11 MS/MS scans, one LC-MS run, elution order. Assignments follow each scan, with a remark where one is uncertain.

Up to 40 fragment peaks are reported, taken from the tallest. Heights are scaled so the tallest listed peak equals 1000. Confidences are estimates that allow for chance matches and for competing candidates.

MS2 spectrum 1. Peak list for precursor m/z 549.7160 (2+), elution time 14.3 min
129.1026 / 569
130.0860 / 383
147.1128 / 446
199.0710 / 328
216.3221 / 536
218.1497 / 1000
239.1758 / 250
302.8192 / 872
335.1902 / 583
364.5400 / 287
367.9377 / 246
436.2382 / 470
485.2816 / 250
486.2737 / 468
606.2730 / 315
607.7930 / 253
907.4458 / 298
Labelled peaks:
218.1497: y2
129.1026: y1-H2O
147.1128: y1
130.0860: y1-NH3
606.2730: y6
Assignment: M[+15.9949]TDESGEDAK
Probability correct: 0.90
Molecular formula: C41H67N11O22S; Mass error: -0.8 ppm; Share of listed intensity explained: 36%; Protein: Inorganic pyrophosphatase (ppa, B4F297)

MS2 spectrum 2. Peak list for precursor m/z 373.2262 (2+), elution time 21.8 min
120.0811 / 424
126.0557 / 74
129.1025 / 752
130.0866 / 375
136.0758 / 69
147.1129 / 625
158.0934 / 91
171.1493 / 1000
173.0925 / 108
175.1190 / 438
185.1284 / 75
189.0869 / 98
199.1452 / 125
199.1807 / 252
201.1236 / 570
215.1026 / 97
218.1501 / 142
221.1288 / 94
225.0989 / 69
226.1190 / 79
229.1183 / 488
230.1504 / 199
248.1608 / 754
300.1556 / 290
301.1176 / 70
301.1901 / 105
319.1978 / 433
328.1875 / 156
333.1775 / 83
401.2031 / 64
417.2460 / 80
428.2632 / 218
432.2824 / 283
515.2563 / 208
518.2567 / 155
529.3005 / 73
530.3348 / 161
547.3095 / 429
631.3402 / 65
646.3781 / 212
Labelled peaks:
171.1493: a2
248.1608: y2
129.1025: y1-H2O
147.1129: y1
201.1236: int DL-CO
229.1183: int DL
319.1978: y3
547.3095: y5
130.0866: y1-NH3
300.1556: int DLA
432.2824: y4
646.3781: y6
230.1504: y2-H2O
328.1875: int VDL
199.1452: b2
173.0925: int AT
301.1901: y3-H2O
215.1026: int VD
185.1284: int LA
529.3005: y5-H2O
401.2031: int DLAT
Assignment: VVDLATK
Probability correct: 0.99
Molecular formula: C33H60N8O11; Mass error: -0.4 ppm; Share of listed intensity explained: 72%; Protein: Carbamoyl phosphate synthase large chain (carB, B4F2U1)

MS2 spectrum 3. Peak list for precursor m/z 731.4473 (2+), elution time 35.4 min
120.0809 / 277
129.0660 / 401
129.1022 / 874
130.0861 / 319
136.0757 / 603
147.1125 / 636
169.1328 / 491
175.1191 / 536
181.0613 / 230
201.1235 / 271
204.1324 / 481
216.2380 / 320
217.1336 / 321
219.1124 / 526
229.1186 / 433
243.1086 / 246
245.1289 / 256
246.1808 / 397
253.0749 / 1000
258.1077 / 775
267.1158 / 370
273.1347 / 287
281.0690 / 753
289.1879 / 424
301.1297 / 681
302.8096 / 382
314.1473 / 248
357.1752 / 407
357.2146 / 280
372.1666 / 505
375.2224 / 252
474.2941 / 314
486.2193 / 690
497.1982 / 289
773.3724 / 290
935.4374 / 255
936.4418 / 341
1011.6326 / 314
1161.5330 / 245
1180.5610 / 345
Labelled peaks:
129.1022: y1-H2O
147.1125: y1
204.1324: y2
130.0861: y1-NH3
1011.6326: y10
201.1235: b2
Assignment: VTIHTARPGIVIGK
Probability correct: 0.90
Molecular formula: C66H116N20O17; Mass error: -1.8 ppm; Share of listed intensity explained: 17%; Protein: Small ribosomal subunit protein uS3 (rpsC, B4F1J0)

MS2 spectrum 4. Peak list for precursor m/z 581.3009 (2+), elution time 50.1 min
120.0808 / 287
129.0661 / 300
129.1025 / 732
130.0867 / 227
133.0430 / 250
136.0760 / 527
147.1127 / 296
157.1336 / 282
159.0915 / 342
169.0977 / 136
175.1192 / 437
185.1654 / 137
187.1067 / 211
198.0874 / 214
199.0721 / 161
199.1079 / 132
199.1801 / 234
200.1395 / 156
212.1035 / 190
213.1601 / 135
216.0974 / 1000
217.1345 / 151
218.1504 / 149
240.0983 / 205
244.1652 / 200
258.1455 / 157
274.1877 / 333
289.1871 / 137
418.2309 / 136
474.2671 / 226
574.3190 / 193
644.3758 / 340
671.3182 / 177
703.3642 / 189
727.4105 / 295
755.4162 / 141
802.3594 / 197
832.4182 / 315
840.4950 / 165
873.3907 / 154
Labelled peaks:
175.1192: y1
644.3758: y6
274.1877: y2
727.4105: y7-CH4SO
474.2671: y4
240.0983: b2-H2O
671.3182: b6-NH3
840.4950: y8-CH4SO
Assignment: QEIM[+15.9949]GLAEVR
Probability correct: 0.85
Molecular formula: C48H84N14O17S; Mass error: +1.1 ppm; Share of listed intensity explained: 21%; Protein: Translation initiation factor IF-2 (infB, B4F2B9)

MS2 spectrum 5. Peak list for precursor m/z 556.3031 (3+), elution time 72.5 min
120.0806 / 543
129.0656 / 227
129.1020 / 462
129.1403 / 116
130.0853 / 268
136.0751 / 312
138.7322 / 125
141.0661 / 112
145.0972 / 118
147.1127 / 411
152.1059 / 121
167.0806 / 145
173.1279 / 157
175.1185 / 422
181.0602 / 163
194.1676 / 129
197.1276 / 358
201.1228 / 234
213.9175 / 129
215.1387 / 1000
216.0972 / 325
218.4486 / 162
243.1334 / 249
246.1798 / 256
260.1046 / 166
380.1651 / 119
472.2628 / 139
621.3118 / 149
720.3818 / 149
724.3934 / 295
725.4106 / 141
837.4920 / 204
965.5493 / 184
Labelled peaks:
215.1387: a2
129.1020: y1-H2O
147.1127: y1
130.0853: y1-NH3
246.1798: y2
243.1334: b2
837.4920: y7
965.5493: y9
260.1046: int MGA
173.1279: y3++
380.1651: int HNQ
Assignment: ELLSQMGALHNQVVK
Probability correct: 0.90
Molecular formula: C72H123N21O22S; Mass error: +0.1 ppm; Share of listed intensity explained: 43%; Protein: Aspartate-semialdehyde dehydrogenase (asd, B4F0U9)

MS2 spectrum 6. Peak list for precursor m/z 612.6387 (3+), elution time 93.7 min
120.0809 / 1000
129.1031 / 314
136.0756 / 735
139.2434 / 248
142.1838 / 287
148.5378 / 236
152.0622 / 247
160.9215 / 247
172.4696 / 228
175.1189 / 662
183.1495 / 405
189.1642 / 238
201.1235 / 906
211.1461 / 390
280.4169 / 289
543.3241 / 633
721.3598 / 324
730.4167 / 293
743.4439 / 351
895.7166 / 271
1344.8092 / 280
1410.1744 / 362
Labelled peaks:
136.0756: imm Y
175.1189: y1
543.3241: y5
743.4439: y7
Assignment: KPYPDMDM[+15.9949]VSIGPTIR
Probability correct: 0.30
Alternatives: KPYPDM[+15.9949]DMVSIGPTIR (prob. 0.25)
The fragments leave the site open.

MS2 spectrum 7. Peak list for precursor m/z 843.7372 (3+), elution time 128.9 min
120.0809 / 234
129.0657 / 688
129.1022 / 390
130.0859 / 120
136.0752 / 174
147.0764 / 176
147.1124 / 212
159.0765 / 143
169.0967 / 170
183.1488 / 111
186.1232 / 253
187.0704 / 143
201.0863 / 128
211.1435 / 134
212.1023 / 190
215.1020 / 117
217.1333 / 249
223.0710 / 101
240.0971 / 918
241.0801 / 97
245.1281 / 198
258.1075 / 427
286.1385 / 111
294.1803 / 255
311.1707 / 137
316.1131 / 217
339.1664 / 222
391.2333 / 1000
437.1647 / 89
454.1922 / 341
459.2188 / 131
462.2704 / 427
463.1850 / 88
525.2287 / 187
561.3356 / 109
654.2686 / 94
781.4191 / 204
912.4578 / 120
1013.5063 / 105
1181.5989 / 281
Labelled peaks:
391.2333: y3
240.0971: b2-H2O
129.0657: int AG
258.1075: b2
462.2704: y4
129.1022: y1-H2O
454.1922: b4-H2O
1181.5989: y11
294.1803: y2
186.1232: int GK
217.1333: int PF-CO
120.0809: imm F
339.1664: b3-H2O
316.1131: int DAE
147.1124: y1
781.4191: y7
245.1281: int PF
525.2287: b5-H2O
136.0752: imm Y
169.0967: int PA
159.0765: int AS
187.0704: int DA
201.0863: int AE
130.0859: y1-NH3
912.4578: y8
215.1020: int VD
286.1385: int VDA
561.3356: y5
1013.5063: y9
241.0801: b2-NH3
654.2686: b6-H2O
Assignment: EQVDAEFASAGKDPATMGYVAPFK
Probability correct: 0.90
Molecular formula: C113H169N27O37S; Mass error: +0.2 ppm; Share of listed intensity explained: 88%; Protein: Glucose-6-phosphate isomerase (pgi, B4EYR8)

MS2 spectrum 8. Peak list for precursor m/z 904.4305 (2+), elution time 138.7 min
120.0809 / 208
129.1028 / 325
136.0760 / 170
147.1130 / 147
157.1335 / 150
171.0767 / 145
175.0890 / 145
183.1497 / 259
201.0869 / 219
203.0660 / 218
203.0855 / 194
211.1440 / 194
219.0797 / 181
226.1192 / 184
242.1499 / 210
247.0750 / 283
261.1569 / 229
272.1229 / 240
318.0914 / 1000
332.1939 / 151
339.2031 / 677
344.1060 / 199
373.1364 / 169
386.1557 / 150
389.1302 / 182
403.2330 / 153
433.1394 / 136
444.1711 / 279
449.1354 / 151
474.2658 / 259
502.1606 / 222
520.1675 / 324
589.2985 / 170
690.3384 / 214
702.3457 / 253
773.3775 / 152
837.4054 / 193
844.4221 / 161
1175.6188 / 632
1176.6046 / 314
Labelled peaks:
318.0914: b3
339.2031: int PLQ
1175.6188: y11
129.1028: y1-H2O
520.1675: b5
247.0750: int DM
183.1497: int LP-CO
474.2658: y5
702.3457: int PLQFTD
261.1569: y2
502.1606: b5-H2O
203.0660: b2
690.3384: y7
242.1499: int LQ
120.0809: imm F
211.1440: int LP
203.0855: int MA
837.4054: y8
219.0797: int DM-CO
589.2985: y6
403.2330: y4
332.1939: y3
449.1354: b4
147.1130: y1
175.0890: int MA-CO
433.1394: int DDMA
Assignment: SDDMALPLQFTDAAANK
Probability correct: 0.99
Molecular formula: C77H122N20O28S; Mass error: +0.3 ppm; Share of listed intensity explained: 72%; Protein: Iron-sulfur cluster insertion protein ErpA (erpA, B4EUE2)

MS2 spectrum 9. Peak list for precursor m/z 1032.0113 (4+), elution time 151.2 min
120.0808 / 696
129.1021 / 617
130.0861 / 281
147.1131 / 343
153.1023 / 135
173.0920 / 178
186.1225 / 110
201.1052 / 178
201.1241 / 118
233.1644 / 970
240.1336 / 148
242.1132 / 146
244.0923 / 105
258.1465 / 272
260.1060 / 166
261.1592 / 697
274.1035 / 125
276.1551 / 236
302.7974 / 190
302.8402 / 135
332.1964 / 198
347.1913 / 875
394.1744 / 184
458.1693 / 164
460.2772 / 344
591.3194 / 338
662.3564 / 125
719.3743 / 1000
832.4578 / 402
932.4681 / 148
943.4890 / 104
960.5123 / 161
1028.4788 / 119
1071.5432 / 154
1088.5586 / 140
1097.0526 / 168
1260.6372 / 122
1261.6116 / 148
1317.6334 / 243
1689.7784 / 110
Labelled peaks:
719.3743: y7
233.1644: a2
347.1913: y3
261.1592: b2
120.0808: imm F
129.1021: y1-H2O
832.4578: y8
460.2772: y4
147.1131: y1
591.3194: b6
130.0861: y1-NH3
258.1465: y2-H2O
1317.6334: y13
276.1551: y2
332.1964: b3
173.0920: int AT
260.1060: int QM
458.1693: int PMGGD
960.5123: y9
1071.5432: y10-NH3
932.4681: b18++
242.1132: int SGP
1088.5586: y10
662.3564: y6
1260.6372: y12
201.1241: int VT
1689.7784: y17
244.0923: int DQ
943.4890: y9-NH3
Assignment: LFATGTTGNLVNHHTGLEVTQMLSGPMGGDQQIGAMIAEK
Probability correct: 0.90
Molecular formula: C176H286N50O58S3; Mass error: +0.8 ppm; Share of listed intensity explained: 85%; Protein: Methylglyoxal synthase (mgsA, B4EVE1)

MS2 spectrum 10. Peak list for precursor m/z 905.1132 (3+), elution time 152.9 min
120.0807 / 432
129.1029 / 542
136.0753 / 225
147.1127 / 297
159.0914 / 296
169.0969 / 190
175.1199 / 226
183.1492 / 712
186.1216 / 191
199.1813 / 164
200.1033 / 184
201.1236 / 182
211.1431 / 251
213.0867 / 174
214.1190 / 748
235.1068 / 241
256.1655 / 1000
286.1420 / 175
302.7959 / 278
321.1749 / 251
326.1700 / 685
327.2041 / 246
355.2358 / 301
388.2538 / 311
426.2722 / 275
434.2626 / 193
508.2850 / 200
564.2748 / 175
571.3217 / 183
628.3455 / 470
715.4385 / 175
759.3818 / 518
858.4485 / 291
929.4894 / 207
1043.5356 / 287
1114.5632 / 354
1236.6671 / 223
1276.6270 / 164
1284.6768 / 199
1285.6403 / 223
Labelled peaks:
214.1190: b2
326.1700: int PID
129.1029: y1-H2O
759.3818: y7
628.3455: y6
120.0807: imm F
1114.5632: y11
355.2358: int LGLA
147.1127: y1
858.4485: y8
1043.5356: y10
321.1749: y3
929.4894: y9
1284.6768: y13
434.2626: y4
186.1216: a2
571.3217: y5
Assignment: VNPIDFENSEGNLGLANAVMGHLSSK
Probability correct: 0.90
Molecular formula: C116H185N33O40S; Mass error: +0.0 ppm; Share of listed intensity explained: 49%; Protein: Adenylosuccinate lyase (purB, B4EVG0)

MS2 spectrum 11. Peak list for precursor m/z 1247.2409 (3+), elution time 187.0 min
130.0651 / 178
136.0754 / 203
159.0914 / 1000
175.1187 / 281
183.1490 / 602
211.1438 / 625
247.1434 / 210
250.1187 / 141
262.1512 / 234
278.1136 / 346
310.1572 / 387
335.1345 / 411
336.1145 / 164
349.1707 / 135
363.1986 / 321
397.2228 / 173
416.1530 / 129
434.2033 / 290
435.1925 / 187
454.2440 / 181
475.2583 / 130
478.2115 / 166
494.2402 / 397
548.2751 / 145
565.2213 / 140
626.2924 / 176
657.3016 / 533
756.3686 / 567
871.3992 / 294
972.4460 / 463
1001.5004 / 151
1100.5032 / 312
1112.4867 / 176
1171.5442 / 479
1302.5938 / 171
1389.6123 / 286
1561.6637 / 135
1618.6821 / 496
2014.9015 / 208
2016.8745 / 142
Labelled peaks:
159.0914: imm W
211.1438: int LP
183.1490: int LP-CO
756.3686: y6
657.3016: y5
1618.6821: y15
1171.5442: y10
972.4460: y8
335.1345: b3
494.2402: y4
278.1136: b2
363.1986: y3
1100.5032: y9
871.3992: y7
434.2033: b4
1389.6123: y12
175.1187: y1
262.1512: y2
2014.9015: y18
136.0754: imm Y
454.2440: int PLWG
626.2924: int PLWGGD
397.2228: int PLW
478.2115: y8-NH3++
250.1187: a2
1561.6637: y14
416.1530: int WGGD
Assignment: NYGVIYDTNAWTDVLPLWGGDSMAQTDVYMTSR
Probability correct: 0.99
Molecular formula: C166H243N41O54S2; Mass error: +1.0 ppm; Share of listed intensity explained: 80%

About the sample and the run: Species listed for the study: Candida albicans and Proteus mirabilis HI4320. The sample: strain: HI4320; medium: KBM cell culture medium; treatment: none (unconditioned medium); time: 5 h. Digested with trypsin. Run on Q Exactive HF.